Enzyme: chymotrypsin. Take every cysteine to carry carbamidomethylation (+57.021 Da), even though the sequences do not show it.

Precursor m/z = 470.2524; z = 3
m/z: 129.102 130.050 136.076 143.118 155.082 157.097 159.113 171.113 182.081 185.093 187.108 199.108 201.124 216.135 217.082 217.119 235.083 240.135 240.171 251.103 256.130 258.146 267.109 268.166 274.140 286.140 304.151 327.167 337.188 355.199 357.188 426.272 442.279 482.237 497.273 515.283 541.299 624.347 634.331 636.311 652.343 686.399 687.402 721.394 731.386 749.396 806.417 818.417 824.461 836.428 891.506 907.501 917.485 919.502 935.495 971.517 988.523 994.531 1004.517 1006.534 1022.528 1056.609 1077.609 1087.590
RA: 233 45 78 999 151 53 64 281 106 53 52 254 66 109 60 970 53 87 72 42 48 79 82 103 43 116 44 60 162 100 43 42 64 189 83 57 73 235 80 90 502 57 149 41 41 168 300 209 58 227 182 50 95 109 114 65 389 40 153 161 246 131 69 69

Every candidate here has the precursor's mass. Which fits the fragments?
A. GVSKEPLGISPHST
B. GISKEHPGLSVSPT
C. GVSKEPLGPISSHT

Candidate B. b and y ions matched to peaks: 1 for A, 10 for B and 1 for C.

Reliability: confident, 99%
Assigned peaks:
ion	m/z
a2+	143.12
y2+	217.12
b6+	652.34
b10-H2O+	988.52
b8+	806.42
b2+	171.11
y2-H2O+	199.11
a6+	624.35
int SKEH	482.24
a9+	891.51
b7+	749.40
b10+	1006.53
int PG	155.08
y3-H2O+	286.14
b9+	919.50
int SK	216.14
int PGL	268.17
int PGLS	355.20
b3-H2O+	240.14
b5-H2O+	497.27
int EH	267.11
b6-H2O+	634.33
b3+	258.15
int PGLSVS	541.30
b11-H2O+	1087.59
int IS	201.12
int SV-CO	159.11
b5+	515.28
int SP	185.09
int SP-CO	157.10
int SV	187.11
int SVS-H2O	256.13
y3+	304.15
int SVS	274.14
b7-H2O+	731.39